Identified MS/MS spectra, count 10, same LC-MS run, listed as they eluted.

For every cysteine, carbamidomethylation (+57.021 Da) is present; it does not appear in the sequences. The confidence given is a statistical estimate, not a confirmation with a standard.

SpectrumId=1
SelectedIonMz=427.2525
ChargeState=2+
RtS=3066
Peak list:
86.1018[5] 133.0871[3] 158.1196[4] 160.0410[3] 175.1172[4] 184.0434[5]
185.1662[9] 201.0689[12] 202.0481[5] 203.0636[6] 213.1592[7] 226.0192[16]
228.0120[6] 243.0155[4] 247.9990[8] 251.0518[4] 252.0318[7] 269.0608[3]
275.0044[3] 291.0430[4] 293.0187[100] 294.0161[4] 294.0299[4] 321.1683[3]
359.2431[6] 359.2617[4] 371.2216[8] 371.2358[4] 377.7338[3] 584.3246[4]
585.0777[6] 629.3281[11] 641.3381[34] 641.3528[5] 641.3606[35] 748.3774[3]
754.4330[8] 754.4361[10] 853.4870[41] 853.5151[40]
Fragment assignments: 175.1172 y1, 584.3246 y5, 641.3528 y6, 754.4330 y7, 213.1592 b2, 185.1662 a2
Best candidate: VLGGSHKR [strong, 90%]
Matched intensity: 8%
Protein: Large ribosomal subunit protein uL14 (rplN, P56039)
Order not fixed by the main ion series: G4-K7

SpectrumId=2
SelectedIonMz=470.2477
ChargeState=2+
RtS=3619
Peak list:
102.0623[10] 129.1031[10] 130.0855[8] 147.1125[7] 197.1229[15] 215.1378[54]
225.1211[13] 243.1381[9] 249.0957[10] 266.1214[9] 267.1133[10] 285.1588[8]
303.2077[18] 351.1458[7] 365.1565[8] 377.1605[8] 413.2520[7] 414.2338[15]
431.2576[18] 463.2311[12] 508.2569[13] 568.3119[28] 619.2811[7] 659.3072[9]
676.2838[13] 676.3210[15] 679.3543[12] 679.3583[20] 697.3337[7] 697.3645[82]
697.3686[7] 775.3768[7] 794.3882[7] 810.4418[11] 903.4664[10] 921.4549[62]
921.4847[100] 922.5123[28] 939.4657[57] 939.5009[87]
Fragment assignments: 147.1125 y1, 303.2077 y3, 431.2576 y4, 568.3119 y5, 697.3645 y6, 810.4418 y7, 243.1381 b2, 129.1031 y1-H2O, 130.0855 y1-NH3, 413.2520 y4-H2O, 414.2338 y4-NH3, 679.3543 y6-H2O, 225.1211 b2-H2O, 619.2811 b5-H2O, 775.3768 b7-H2O, 215.1378 a2
Best candidate: EIEHQGVK [very strong, 99%]
Matched intensity: 37%
Order not fixed by the main ion series: G6-V7

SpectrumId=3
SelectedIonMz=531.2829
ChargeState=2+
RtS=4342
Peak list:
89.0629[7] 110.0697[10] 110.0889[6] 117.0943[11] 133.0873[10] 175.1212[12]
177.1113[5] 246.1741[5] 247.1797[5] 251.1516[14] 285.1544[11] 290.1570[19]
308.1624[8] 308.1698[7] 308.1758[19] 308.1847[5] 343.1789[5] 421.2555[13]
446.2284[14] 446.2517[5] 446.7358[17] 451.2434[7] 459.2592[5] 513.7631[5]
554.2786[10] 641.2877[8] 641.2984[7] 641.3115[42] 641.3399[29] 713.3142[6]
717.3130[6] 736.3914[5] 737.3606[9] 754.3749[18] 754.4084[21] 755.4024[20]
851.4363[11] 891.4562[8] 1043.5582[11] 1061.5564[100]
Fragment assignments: 175.1212 y1, 554.2786 y4, 641.3115 y5, 754.4084 y6, 891.4562 y7, 446.2284 y7^2, 308.1698 b3, 421.2555 b4, 736.3914 y6-H2O, 737.3606 y6-NH3, 290.1570 b3-H2O, 755.4024 b7-H2O, 1061.5564 p, 110.0697 immonium H
Best candidate: GLHLSQHNR [very strong, 99%]
Matched intensity: 54%
Order not fixed by the main ion series: G1-L2, Q6-N8

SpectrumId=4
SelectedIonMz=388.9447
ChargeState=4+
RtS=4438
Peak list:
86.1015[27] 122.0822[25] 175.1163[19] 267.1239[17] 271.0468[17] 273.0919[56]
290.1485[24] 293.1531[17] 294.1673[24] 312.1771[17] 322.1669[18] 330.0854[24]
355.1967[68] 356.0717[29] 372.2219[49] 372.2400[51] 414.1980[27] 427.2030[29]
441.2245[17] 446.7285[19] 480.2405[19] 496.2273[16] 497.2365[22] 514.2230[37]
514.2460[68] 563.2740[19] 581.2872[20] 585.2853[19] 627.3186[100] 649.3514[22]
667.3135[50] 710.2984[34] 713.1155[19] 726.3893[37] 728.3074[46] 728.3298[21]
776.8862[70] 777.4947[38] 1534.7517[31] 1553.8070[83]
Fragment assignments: 175.1163 y1, 290.1485 y2, 427.2030 y3, 514.2460 y4, 627.3186 y5, 726.3893 y6, 294.1673 b2, 480.2405 b4, 581.2872 b5, 728.3074 b6, 414.1980 b7^2, 496.2273 y4-H2O, 563.2740 b5-H2O, 710.2984 b6-H2O, 776.8862 p^2
Best candidate: RHEGTM(+15.99)VVISHDR [very strong, 99%]
Matched intensity: 41%
Order not fixed by the main ion series: R1-H2, E3-G4

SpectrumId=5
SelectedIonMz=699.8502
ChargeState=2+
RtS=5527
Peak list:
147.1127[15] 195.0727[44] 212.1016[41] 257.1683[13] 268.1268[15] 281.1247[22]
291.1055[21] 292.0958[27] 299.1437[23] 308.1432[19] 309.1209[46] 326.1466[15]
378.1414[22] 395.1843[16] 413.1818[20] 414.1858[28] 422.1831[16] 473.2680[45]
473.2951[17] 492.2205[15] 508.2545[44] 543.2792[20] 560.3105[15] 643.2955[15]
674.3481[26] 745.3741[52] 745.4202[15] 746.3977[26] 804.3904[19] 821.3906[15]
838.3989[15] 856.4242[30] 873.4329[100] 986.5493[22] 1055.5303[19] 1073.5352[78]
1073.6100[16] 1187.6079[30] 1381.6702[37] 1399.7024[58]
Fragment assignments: 147.1127 y1, 473.2680 y4, 560.3105 y5, 674.3481 y6, 745.3741 y7, 873.4329 y8, 1187.6079 y11, 212.1016 b2, 326.1466 b3, 413.1818 b4, 543.2792 y5-NH3, 856.4242 y8-NH3, 1055.5303 y10-H2O, 195.0727 b2-NH3, 309.1209 b3-NH3, 508.2545 b5-H2O, 821.3906 b8-H2O
Best candidate: NPNSIQANSPTQK [very strong, 99%]
Matched intensity: 51%
Protein: DNA ligase (ligA, A0A7K1P1I3)
Order not fixed by the main ion series: N1-P2, P10-Q12

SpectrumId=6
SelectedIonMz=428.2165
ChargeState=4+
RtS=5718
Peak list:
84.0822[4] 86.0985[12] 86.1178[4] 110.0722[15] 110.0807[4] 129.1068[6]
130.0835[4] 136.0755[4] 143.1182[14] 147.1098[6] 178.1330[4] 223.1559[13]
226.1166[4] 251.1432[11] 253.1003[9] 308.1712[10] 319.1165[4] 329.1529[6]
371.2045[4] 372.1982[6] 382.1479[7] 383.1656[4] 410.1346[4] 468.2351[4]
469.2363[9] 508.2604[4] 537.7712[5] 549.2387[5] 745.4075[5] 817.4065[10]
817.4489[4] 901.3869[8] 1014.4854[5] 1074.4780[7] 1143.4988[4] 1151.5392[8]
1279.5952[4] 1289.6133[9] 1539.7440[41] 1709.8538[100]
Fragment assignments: 469.2363 y7^2, 537.7712 y8^2, 1289.6133 y10, 468.2351 y11^3, 1539.7440 y12, 308.1712 b3, 371.2045 y3-H2O, 143.1182 a2, 1709.8538 p, 84.0822 immonium K-NH3, 86.0985 immonium L/I, 110.0722 immonium H, 136.0755 immonium Y
Best candidate: GLHLSQHNRYDQNK [strong, 90%]
Matched intensity: 59%
Order not fixed by the main ion series: G1-L2, S5-Q6, N8-K14

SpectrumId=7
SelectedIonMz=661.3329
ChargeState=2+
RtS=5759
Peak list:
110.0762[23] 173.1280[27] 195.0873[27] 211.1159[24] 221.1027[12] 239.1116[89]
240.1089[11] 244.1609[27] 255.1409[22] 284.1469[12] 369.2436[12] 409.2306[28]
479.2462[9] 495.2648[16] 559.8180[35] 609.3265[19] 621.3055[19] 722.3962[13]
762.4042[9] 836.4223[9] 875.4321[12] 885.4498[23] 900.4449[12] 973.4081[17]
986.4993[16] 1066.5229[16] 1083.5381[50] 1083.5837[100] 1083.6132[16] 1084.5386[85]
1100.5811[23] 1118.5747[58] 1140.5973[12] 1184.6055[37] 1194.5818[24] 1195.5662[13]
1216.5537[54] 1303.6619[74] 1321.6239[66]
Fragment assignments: 409.2306 y3, 722.3962 y6, 885.4498 y7, 986.4993 y8, 1083.5381 y9, 1184.6055 y10, 239.1116 b2, 255.1409 y2-NH3, 1066.5229 y9-NH3, 221.1027 b2-H2O, 211.1159 a2
Best candidate: HTPTYIAEHPR [very strong, 99%]
Matched intensity: 29%
Order not fixed by the main ion series: I6-E8, H9-R11

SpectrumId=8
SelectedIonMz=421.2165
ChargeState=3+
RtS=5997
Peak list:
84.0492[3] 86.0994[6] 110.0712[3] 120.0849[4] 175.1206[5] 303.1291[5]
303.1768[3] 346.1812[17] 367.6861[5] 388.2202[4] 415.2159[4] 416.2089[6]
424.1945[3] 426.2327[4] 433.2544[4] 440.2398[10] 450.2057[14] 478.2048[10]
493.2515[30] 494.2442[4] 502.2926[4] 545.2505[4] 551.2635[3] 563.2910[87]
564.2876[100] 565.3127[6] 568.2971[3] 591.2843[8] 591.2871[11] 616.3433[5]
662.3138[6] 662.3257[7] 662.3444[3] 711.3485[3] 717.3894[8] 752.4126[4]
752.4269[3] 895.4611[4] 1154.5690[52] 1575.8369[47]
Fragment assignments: 502.2926 y4, 616.3433 y5, 717.3894 y6, 303.1291 b3, 416.2089 b4, 545.2505 b5, 415.2159 p-H2O^3
Best candidate: TSNIETNNQIK [strong, 90%]
Matched intensity: 7%
Order not fixed by the main ion series: T1-N3, N8-K11

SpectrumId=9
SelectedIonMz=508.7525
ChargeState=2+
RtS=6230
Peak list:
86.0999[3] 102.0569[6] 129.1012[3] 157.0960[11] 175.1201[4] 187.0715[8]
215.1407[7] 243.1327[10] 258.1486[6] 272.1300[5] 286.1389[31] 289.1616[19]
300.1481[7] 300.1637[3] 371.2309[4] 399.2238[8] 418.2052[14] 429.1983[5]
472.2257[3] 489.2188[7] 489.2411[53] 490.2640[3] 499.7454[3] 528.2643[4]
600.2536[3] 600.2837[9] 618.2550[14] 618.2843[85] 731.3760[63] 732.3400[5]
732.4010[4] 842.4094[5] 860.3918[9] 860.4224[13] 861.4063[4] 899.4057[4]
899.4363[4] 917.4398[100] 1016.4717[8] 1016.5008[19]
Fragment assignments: 175.1201 y1, 289.1616 y2, 418.2052 y3, 489.2411 y4, 618.2843 y5, 731.3760 y6, 860.4224 y7, 917.4398 y8, 157.0960 b2, 286.1389 b3, 399.2238 b4, 528.2643 b5, 272.1300 y2-NH3, 600.2837 y5-H2O, 842.4094 y7-H2O, 899.4363 y8-H2O, 129.1012 a2, 258.1486 a3, 371.2309 a4, 499.7454 p-H2O^2, 1016.5008 p, 187.0715 internal GE, 215.1407 internal EL-CO, 243.1327 internal EL, 429.1983 internal GELE
Best candidate: VGELEAENR [very strong, 99%]
Matched intensity: 85%
Protein: Uncharacterized protein (F7218_07040, A0A1Q2PQR5)
Order not fixed by the main ion series: none

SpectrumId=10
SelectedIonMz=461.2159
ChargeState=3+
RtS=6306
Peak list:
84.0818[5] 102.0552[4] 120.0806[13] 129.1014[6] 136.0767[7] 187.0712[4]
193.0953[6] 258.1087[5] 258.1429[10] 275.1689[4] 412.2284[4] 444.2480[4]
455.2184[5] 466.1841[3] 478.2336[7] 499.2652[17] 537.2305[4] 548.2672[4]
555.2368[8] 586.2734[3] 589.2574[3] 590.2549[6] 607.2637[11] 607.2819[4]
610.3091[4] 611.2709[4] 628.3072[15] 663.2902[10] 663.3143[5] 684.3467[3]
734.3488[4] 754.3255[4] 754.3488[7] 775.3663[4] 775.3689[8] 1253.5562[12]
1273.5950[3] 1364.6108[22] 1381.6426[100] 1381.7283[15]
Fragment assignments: 275.1689 y2, 412.2284 y3, 499.2652 y4, 628.3072 y5, 775.3689 y6, 1253.5562 y10, 478.2336 b4, 607.2637 b5, 754.3488 b6, 129.1014 y1-H2O, 258.1429 y2-NH3, 611.2709 y5-NH3, 589.2574 b5-H2O, 590.2549 b5-NH3, 455.2184 p-H2O^3, 1381.6426 p, 84.0818 immonium K-NH3, 102.0552 immonium E, 120.0806 immonium F, 136.0767 immonium Y
Best candidate: KGYEEFESHQK [very strong, 99%]
Matched intensity: 68%
Protein: 7-cyano-7-deazaguanine synthase (queC, A0A086RTZ9)
Order not fixed by the main ion series: G2-E4, Q10-K11

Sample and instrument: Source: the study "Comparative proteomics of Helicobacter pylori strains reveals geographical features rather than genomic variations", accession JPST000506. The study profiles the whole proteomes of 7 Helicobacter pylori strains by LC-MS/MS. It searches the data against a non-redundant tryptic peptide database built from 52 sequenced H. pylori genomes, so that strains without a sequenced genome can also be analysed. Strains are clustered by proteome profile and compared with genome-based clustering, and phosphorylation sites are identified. Experimental condition: organism: Helicobacter pylori. Protease used: trypsin.